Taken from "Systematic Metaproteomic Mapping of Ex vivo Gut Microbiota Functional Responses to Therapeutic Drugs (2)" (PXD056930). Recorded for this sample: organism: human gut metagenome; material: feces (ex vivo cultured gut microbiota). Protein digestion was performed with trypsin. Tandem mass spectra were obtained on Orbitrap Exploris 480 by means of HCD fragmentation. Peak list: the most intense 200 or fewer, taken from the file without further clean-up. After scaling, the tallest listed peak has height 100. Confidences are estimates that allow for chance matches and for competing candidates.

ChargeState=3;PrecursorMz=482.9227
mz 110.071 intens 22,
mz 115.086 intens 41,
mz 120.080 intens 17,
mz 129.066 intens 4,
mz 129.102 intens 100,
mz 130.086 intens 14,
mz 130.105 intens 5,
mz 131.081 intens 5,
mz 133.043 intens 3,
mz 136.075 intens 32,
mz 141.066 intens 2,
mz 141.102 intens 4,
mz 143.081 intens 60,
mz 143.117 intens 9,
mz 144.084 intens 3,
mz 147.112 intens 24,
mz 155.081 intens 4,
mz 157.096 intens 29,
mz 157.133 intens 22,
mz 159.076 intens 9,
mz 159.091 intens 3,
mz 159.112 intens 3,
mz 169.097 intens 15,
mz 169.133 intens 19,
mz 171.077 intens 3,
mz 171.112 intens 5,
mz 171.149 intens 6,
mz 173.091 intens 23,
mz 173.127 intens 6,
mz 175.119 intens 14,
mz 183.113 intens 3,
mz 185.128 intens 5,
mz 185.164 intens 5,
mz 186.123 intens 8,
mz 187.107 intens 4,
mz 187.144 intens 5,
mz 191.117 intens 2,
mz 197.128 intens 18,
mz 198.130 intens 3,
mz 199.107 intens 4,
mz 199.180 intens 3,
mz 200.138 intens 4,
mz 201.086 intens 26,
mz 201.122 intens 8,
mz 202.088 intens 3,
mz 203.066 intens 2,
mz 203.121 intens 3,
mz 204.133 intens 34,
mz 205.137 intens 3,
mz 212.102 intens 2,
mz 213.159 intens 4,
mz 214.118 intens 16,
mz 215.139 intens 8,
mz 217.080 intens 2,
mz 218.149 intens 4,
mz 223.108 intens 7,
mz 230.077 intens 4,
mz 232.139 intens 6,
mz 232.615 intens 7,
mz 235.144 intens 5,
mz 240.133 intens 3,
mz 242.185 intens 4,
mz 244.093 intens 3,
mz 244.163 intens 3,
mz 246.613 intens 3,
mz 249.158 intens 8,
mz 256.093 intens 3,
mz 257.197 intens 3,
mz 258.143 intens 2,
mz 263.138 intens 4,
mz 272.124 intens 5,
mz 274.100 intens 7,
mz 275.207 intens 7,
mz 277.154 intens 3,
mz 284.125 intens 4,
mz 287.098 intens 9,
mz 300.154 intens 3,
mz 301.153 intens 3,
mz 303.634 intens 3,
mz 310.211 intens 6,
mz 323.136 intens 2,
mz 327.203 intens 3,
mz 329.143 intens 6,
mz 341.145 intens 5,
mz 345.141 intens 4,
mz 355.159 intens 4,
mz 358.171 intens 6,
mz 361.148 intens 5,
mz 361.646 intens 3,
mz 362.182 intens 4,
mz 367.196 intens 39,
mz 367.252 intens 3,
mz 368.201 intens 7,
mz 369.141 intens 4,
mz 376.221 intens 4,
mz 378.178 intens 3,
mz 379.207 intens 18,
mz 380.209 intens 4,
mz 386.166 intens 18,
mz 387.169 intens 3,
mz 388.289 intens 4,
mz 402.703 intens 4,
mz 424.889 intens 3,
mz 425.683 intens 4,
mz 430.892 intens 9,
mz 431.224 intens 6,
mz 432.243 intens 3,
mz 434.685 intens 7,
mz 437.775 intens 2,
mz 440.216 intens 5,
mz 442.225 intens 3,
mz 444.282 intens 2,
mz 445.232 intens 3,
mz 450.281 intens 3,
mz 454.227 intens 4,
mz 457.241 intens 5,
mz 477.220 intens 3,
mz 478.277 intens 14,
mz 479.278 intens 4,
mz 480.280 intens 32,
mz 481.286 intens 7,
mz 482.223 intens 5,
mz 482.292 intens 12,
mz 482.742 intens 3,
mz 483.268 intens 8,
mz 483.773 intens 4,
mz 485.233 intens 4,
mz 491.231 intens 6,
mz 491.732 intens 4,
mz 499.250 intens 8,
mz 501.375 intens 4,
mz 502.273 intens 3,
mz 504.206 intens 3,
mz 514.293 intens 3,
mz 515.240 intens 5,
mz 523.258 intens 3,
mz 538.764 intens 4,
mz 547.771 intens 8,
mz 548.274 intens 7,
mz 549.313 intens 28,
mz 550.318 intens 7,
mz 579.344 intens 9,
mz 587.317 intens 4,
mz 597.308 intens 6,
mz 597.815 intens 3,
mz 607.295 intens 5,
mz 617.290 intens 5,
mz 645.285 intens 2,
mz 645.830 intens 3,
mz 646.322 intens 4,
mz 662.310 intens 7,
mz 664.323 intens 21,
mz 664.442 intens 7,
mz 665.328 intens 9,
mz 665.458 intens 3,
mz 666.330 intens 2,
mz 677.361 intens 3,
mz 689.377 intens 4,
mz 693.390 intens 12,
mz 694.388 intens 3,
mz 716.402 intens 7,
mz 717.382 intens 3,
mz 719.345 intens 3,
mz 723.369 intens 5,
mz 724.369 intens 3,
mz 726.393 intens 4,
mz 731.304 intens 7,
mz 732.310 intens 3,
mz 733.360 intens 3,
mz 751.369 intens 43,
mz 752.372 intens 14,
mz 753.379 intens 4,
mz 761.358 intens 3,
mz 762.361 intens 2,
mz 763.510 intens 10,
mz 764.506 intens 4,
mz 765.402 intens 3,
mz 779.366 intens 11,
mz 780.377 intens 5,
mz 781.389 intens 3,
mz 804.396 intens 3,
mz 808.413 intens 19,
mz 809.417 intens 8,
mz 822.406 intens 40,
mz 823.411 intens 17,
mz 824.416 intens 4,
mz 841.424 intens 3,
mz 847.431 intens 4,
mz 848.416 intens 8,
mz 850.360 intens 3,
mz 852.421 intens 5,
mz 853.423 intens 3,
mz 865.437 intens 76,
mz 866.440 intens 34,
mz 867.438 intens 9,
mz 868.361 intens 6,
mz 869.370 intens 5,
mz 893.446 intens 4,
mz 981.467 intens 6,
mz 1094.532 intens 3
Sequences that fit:
1. GVPVILHTDHC[Carbamidomethyl]AK	98%
PTMs: carbamidomethylation on C11 | Formula: C63H103N19O18S | Calculated monoisotopic mass: 1445.7449 Da | Matched intensity: 19% | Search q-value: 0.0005 | Specificity: one end was not made by the enzyme | Order taken from the database: G1-V2, T8-D9
Fragment annotation: 147.112 y1+, 218.149 y2+, 378.178 y3+, 515.240 y4+, 731.304 y6+, 868.361 y7+, 434.685 y7++, 981.467 y8+, 491.231 y8++, 1094.532 y9+, 547.771 y9++, 597.308 y10++, 645.830 y11++, 430.892 y11+++, 157.096 b2+, 130.086 y1-NH3+, 200.138 y2-H2O+, 201.122 y2-NH3+, 361.148 y3-NH3+, 850.360 y7-H2O+, 425.683 y7-H2O++, 538.764 y9-H2O++, 129.102 a2+, 310.211 internal-PVI, 110.071 Imm-H, 133.043 Imm-C(cam), 130.105 a2+ iso1, 431.224 y11+++ iso1, 491.732 y8++ iso1, 548.274 y9++ iso1, 597.815 y10++ iso1, 732.310 y6+ iso1, 869.370 y7+ iso1